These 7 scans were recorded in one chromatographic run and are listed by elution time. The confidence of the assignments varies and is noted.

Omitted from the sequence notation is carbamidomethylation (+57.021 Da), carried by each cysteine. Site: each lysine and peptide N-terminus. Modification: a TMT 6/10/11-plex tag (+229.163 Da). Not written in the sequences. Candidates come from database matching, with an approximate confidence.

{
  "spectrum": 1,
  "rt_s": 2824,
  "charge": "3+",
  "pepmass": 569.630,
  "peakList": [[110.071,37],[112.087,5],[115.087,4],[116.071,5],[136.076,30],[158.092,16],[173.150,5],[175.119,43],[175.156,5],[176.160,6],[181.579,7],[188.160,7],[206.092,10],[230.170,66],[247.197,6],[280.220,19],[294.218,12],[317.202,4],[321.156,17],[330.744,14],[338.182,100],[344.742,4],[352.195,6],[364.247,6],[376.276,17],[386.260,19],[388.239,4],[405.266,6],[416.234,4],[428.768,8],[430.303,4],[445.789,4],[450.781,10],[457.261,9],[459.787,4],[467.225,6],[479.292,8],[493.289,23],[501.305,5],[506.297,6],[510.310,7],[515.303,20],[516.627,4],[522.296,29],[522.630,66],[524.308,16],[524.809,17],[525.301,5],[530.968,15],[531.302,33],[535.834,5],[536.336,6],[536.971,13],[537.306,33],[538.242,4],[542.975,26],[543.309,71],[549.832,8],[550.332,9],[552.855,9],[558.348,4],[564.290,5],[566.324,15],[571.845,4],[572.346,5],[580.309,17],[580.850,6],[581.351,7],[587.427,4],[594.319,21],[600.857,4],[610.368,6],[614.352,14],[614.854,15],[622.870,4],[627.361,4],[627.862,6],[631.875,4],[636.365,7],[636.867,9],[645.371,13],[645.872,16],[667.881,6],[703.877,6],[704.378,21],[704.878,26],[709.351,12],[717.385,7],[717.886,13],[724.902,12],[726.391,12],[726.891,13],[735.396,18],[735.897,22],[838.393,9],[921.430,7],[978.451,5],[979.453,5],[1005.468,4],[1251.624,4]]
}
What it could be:
1. KTT(ph)EEIEYR (98%)
Monoisotopic mass: 1705.8694 Da | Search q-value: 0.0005 | Organism: Plasmodium falciparum
Identified fragments:
112.09,Imm-R-NH3
136.08,Imm-Y
158.09,y1-NH3
175.12,y1
230.17,whole tag
294.22,b1^2+
321.16,y2-NH3
338.18,y2
344.74,b2^2+
386.26,b3-H3PO4^2+
450.78,b4-H3PO4^2+
467.23,y3
515.30,b5-H3PO4^2+
536.97,parent-H3PO4^3+
564.29,b5^2+
571.85,b6-H3PO4^2+
572.35,b6-H3PO4^2+ M+1
580.31,y4
587.43,b1
636.37,b7-H3PO4^2+
636.87,b7-H3PO4^2+ M+1
709.35,y5
838.39,y6
921.43,y7-H3PO4

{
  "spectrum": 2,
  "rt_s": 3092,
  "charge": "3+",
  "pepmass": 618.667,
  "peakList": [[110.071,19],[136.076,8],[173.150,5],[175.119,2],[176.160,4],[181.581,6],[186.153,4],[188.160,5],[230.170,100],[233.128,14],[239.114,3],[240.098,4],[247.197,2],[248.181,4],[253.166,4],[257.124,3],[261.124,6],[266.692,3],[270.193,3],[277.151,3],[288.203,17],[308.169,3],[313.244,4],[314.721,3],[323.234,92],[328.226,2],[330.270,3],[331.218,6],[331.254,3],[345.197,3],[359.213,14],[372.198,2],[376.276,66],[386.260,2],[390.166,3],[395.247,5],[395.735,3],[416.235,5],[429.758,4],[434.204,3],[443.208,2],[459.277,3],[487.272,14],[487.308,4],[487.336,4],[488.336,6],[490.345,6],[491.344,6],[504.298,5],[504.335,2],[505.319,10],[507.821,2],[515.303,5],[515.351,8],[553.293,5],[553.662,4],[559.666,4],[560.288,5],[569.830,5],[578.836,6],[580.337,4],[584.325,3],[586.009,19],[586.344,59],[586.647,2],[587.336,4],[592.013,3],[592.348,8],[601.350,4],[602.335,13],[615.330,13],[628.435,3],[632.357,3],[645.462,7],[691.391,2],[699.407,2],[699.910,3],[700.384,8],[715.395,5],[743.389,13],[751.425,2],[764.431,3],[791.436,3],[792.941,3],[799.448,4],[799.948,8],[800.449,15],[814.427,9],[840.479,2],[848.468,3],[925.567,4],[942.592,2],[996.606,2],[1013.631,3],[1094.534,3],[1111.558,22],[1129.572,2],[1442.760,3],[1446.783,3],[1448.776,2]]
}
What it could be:
1. EQQQALS(ph)DIRK (99%)
Monoisotopic mass: 1852.9814 Da | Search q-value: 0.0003 | Organism: Plasmodium falciparum
Identified fragments:
230.17,whole tag
266.69,y2^2+
314.72,y3-NH3^2+
323.23,y3^2+
331.22,a1
359.21,b1
376.28,y1
459.28,a2
487.27,b2
515.35,y2-NH3
586.01,parent-H3PO4^3+
587.34,a3
615.33,b3
628.44,y3-NH3
645.46,y3
699.41,y10-H3PO4^2+
699.91,y10-H3PO4^2+ M+1
715.40,a4
743.39,b4
814.43,b5
942.59,y6-H3PO4
1013.63,y7-H3PO4
1111.56,b8-H3PO4

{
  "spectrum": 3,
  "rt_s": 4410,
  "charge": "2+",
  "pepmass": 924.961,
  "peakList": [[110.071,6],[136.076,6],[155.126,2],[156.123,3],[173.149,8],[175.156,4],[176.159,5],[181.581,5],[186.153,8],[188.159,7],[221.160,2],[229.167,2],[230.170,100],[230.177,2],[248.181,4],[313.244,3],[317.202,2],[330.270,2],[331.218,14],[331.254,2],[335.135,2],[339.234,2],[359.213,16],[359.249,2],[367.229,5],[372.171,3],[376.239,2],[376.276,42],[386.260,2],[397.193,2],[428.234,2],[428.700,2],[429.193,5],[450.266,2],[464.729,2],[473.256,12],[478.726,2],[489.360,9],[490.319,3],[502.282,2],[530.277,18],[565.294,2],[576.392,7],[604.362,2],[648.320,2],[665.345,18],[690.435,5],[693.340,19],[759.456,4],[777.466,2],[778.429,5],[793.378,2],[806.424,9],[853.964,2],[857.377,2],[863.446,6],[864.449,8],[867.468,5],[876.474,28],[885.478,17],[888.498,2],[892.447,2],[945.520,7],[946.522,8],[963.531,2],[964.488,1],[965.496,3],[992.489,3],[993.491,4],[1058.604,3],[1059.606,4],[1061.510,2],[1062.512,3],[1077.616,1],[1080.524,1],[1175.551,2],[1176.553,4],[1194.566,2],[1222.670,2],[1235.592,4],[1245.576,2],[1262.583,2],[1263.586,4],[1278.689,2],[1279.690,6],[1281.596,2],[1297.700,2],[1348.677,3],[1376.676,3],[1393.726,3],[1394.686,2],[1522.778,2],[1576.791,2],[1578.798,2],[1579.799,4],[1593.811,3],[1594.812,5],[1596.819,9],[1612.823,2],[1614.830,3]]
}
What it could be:
1. ENGYLGES(ph)NSIK (99%)
Monoisotopic mass: 1847.9072 Da | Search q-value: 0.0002 | Organism: Plasmodium falciparum
Identified fragments:
136.08,Imm-Y
230.17,whole tag
331.22,a1
335.14,internal-NGY
359.21,b1
359.25,y1-NH3
376.28,y1
473.26,b2
489.36,y2
502.28,a3
530.28,b3
576.39,y3
665.35,a4
690.44,y4
693.34,b4
759.46,y5-H3PO4
778.43,a5
806.42,b5
863.45,b6
888.50,y6-H3PO4
945.52,y7-H3PO4
946.52,y7-H3PO4 M+1
964.49,a7
992.49,b7
1058.60,y8-H3PO4
1061.51,b8-H3PO4
1175.55,b9-H3PO4
1262.58,b10-H3PO4
1278.69,y10-H3PO4
1376.68,y10

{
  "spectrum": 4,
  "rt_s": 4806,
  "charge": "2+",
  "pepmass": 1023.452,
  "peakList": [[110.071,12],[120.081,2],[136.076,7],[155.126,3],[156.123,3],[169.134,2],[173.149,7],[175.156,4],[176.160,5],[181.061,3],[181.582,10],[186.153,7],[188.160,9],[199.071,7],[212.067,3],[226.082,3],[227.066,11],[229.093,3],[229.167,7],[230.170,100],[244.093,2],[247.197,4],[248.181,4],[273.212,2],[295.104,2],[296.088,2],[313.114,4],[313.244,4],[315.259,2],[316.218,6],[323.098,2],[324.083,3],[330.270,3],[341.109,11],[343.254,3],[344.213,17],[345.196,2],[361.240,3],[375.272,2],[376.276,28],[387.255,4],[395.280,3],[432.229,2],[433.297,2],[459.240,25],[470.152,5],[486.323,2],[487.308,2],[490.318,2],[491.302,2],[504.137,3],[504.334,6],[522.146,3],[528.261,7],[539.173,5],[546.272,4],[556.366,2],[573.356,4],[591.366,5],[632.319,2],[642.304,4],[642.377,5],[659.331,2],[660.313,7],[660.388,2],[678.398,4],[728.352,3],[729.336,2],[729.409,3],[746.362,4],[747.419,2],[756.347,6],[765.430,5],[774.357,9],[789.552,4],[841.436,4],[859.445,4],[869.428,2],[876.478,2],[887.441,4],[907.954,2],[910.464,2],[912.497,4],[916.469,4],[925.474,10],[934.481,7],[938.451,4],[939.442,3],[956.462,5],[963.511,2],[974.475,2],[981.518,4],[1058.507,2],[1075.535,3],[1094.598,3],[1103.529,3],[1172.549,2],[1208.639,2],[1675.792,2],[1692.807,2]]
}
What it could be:
1. NDS(ph)NNLS(ph)FSSSQK (40%)
2. NDSNNLS(ph)FS(ph)SSQK (35%)
3. NDS(ph)NNLSFS(ph)SSQK (20%)
Organism: Plasmodium falciparum
Identified fragments, taking the likeliest candidate:
120.08,Imm-F
230.17,whole tag
316.22,a1
344.21,b1
376.28,y1
459.24,b2
486.32,y2-H2O
487.31,y2-NH3
504.33,y2
528.26,b3-H3PO4
573.36,y3-H2O
591.37,y3
642.30,b4-H3PO4
660.39,y4-H2O
678.40,y4
747.42,y5-H2O
756.35,b5-H3PO4
765.43,y5
869.43,b6-H3PO4
912.50,y6
981.52,y7-H3PO4
1094.60,y8-H3PO4
1208.64,y9-H3PO4

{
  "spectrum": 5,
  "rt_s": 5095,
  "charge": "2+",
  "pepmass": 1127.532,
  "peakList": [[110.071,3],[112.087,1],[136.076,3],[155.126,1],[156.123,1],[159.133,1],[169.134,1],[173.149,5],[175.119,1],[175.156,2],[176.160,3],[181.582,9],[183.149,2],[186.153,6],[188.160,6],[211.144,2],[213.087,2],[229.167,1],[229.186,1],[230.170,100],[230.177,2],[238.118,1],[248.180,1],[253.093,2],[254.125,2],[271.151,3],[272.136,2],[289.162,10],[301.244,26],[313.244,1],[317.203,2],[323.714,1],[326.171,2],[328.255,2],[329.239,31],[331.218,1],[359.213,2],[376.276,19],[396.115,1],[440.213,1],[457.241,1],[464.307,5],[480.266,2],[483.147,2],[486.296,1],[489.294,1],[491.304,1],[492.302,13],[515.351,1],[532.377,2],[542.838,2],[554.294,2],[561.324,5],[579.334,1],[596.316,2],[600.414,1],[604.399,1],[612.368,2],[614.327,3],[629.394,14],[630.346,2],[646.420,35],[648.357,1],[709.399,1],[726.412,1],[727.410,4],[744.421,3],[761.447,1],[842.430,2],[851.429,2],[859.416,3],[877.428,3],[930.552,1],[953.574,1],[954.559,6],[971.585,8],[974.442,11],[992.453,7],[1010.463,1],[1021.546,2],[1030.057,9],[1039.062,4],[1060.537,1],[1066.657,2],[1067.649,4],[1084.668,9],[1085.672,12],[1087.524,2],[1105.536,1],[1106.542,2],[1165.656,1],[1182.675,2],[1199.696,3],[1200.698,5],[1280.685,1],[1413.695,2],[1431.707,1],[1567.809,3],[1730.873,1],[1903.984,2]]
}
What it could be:
1. VYS(ph)S(ph)NDDIPLDNRK (99%)
Monoisotopic mass: 2253.0485 Da | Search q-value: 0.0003 | Organism: Plasmodium falciparum
Identified fragments:
112.09,Imm-R-NH3
136.08,Imm-Y
230.17,whole tag
301.24,a1
326.17,internal-DIP
329.24,b1
376.28,y1
440.21,internal-PLDN
464.31,a2
492.30,b2
515.35,y2-NH3
532.38,y2
542.84,y7^2+
561.32,b3-H3PO4
596.32,internal-PLDNR
629.39,y3-NH3
646.42,y3
744.42,y4-NH3
761.45,y4
953.57,y6-H2O
954.56,y6-NH3
971.59,y6
1066.66,y7-H2O
1067.65,y7-NH3
1084.67,y7
1085.67,y7 M+1
1182.68,y8-NH3
1199.70,y8

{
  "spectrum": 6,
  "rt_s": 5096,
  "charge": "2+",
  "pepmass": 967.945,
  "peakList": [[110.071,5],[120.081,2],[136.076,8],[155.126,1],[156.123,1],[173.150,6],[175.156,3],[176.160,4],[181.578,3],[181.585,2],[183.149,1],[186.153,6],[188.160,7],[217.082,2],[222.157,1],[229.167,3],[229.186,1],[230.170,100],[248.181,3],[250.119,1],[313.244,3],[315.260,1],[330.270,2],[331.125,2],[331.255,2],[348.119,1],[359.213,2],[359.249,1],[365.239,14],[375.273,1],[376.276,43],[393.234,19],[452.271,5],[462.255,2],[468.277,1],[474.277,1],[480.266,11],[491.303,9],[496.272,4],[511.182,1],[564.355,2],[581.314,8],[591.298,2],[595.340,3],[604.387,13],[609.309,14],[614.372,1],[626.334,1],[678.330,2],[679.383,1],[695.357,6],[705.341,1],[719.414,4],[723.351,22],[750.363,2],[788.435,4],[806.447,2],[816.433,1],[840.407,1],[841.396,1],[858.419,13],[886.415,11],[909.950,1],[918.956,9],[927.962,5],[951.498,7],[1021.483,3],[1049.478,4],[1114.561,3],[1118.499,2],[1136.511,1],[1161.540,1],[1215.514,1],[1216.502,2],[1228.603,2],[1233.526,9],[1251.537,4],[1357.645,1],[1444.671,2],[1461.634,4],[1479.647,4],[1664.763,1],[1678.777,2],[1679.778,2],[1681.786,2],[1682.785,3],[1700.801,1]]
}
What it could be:
1. YSENYYS(ph)DIDK (99%)
Monoisotopic mass: 1933.8752 Da | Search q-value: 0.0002 | Organism: Plasmodium falciparum
Identified fragments:
136.08,Imm-Y
217.08,internal-SE
230.17,whole tag
331.13,internal-SEN
359.25,y1-NH3
365.24,a1
376.28,y1
393.23,b1
452.27,a2
462.26,b2-H2O
474.28,y2-NH3
480.27,b2
491.30,y2
581.31,a3
591.30,b3-H2O
604.39,y3
609.31,b3
695.36,a4
705.34,b4-H2O
719.41,y4
723.35,b4
788.44,y5-H3PO4
858.42,a5
886.42,b5
918.96,parent-H3PO4^2+
951.50,y6-H3PO4
1021.48,a6
1049.48,b6
1114.56,y7-H3PO4
1118.50,b7-H3PO4
1228.60,y8-H3PO4
1233.53,b8-H3PO4
1357.65,y9-H3PO4
1444.67,y10-H3PO4
1461.63,b10-H3PO4

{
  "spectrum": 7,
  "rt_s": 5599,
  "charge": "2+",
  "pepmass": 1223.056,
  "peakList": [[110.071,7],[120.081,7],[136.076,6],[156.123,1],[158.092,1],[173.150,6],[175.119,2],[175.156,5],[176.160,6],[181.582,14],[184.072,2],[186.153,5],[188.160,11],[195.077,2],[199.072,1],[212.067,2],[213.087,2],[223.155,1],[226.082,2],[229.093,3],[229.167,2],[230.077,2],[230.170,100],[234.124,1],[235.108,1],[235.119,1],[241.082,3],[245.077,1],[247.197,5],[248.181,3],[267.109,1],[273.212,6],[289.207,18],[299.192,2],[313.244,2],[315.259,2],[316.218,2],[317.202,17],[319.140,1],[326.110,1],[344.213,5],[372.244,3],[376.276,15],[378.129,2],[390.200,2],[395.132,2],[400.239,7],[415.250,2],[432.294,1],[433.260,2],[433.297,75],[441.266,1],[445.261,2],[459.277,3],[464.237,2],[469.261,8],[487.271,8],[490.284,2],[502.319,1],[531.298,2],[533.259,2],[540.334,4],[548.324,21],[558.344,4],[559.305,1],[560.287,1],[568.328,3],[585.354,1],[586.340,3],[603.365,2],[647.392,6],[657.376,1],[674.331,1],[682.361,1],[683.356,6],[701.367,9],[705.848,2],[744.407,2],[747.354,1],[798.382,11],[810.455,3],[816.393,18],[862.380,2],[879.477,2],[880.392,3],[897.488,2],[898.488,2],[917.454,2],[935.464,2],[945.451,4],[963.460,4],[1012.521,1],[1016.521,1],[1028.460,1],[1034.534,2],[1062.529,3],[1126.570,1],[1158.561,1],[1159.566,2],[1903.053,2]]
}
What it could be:
1. SM(ox)S(ph)VDDFVNNNSYVDGK (65%)
2. SM(ox)SVDDFVNNNS(ph)YVDGK (35%)
Organism: Plasmodium falciparum
Identified fragments, taking the likeliest candidate:
120.08,Imm-F
136.08,Imm-Y
230.17,whole tag
289.21,a1
317.20,b1
376.28,y1
378.13,internal-DDF
400.24,b2-CH4SO
433.30,y2
464.24,b2
531.30,y3-NH3
533.26,b3-H3PO4
548.32,y3
647.39,y4
747.35,b5-H3PO4
810.46,y5
862.38,b6-H3PO4
879.48,y6-H2O
897.49,y6
898.49,y6 M+1

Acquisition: Sampled organism(s): Plasmodium falciparum 3D7. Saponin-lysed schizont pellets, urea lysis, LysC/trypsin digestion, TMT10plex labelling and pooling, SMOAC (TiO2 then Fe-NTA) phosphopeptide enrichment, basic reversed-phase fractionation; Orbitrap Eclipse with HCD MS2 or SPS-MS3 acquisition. Sample conditions: strain: 3D7 DiCre PP7-HA:loxP; material: schizonts (saponin-lysed parasite pellet); medium: RPMI 1640 with Albumax II in human erythrocytes; extract: SMOAC phosphopeptide enrichment, basic reversed-phase fractionation; tmt channels: vehicle (DMSO) vs rapamycin-induced PP7 disruption, 5 each; fraction: fraction 4. The digestion used trypsin. Spectra were acquired by HCD fragmentation; the instrument was Orbitrap Eclipse.